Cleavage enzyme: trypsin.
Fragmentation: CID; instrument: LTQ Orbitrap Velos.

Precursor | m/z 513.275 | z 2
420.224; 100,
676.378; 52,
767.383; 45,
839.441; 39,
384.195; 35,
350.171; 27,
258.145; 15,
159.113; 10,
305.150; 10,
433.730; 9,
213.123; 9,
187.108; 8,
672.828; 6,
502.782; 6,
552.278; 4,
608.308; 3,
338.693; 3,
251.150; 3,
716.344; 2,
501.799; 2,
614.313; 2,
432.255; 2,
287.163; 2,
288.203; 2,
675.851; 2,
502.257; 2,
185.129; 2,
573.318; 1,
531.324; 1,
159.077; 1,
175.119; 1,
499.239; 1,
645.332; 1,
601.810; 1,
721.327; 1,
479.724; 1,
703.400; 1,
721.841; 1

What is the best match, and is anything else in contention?
SVYPYQIR [85%]

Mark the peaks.
m/z 159.11: a2
m/z 175.12: y1
m/z 187.11: b2
m/z 288.20: y2
m/z 338.69: y5²⁺
m/z 350.17: b3
m/z 420.22: y6²⁺
m/z 676.38: y5
m/z 839.44: y6

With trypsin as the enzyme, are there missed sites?
Zero.